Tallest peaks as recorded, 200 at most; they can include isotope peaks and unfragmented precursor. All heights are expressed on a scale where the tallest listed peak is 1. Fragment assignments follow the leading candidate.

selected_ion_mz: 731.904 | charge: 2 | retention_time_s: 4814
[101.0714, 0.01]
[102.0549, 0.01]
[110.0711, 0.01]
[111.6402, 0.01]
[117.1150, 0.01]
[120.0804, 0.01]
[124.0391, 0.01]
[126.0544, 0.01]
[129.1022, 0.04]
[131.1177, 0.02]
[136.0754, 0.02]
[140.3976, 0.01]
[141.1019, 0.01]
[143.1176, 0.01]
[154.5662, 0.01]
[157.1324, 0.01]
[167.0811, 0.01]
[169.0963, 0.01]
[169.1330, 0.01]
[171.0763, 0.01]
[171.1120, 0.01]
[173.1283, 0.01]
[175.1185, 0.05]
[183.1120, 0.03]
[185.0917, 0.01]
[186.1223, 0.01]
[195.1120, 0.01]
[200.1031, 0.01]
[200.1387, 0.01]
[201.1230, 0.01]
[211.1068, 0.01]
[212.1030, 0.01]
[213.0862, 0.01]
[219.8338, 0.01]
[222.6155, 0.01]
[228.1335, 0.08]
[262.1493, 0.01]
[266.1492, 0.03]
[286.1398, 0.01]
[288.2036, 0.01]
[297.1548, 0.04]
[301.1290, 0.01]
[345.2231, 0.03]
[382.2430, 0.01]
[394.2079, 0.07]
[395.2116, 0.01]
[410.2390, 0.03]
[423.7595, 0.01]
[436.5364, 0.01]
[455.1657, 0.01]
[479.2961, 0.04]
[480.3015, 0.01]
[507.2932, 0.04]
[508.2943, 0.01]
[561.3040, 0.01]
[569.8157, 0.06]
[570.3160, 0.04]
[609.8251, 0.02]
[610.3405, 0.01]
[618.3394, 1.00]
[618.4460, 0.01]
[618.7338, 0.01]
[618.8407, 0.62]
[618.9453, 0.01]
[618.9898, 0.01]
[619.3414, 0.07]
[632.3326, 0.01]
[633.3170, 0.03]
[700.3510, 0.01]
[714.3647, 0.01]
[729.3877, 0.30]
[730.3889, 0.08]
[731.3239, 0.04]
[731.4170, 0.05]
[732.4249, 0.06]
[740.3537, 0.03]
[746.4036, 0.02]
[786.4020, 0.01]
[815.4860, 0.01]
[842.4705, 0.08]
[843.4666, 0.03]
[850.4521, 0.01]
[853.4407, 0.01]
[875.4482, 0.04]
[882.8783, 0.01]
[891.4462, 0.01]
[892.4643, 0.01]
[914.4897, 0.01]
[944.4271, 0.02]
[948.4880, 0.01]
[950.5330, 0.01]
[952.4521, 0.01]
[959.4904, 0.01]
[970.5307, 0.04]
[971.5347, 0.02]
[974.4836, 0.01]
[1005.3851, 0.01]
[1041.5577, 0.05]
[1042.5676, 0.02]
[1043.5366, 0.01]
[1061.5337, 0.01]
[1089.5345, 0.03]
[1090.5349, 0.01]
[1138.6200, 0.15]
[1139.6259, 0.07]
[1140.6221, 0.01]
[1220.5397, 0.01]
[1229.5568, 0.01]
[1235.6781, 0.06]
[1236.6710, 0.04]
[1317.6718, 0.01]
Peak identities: 175.1185 [y1], 288.2036 [y2], 345.2231 [y3], 632.3326 [y6], 729.3877 [y7], 842.4705 [y8], 970.5307 [y9], 1041.5577 [y10], 1138.6200 [y11], 569.8157 [y11^2], 1235.6781 [y12], 618.3394 [y12^2], 228.1335 [b2], 609.8251 [y12-17^2], 211.1068 [b2-17], 200.1387 [a2], 141.1019 [int PA-28], 143.1176 [int GL-28], 169.0963 [int PA], 171.1120 [int GL], 195.1120 [int PP], 200.1031 [int AQ], 212.1030 [int NP], 266.1492 [int PPA], 297.1548 [int PAQ], 394.2079 [int PPAQ], 410.2390 [int PAQL], 507.2932 [int PPAQL], 101.0714 [Q immonium], 102.0549 [E immonium], 395.2116 [int PPAQ isotope], 508.2943 [int PPAQL isotope], 570.3160 [y11^2 isotope], 618.8407 [y12^2 isotope], 619.3414 [y12^2 2nd isotope], 730.3889 [y7 isotope], 843.4666 [y8 isotope], 971.5347 [y9 isotope], 1042.5676 [y10 isotope], 1139.6259 [y11 isotope], 1140.6221 [y11 2nd isotope], 1236.6710 [y12 isotope]
Matches:
* LNPPAQLPASEGLR [very high]
Modifications: none; Share of listed intensity explained: 79%; Backbone bonds with an ion: 10 of 13; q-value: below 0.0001; Protein: Microtubule-associated protein 1S (Map1s, Q8C052); Precursor neutral mass: 1461.793 Da; Stretches of unproven order: L1-N2, A9-E11

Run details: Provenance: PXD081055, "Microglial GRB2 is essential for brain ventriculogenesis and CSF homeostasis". The sample analysed here came from Mus musculus. Experimental condition: material: whole brain; genotype: microglia-specific Grb2 knockout (Cx3cr1-Cre Grb2 fl/fl); health: hydrocephalus. The enzyme used for digestion was trypsin. Mass spectrometer: Q Exactive Plus. Fragmentation method: HCD.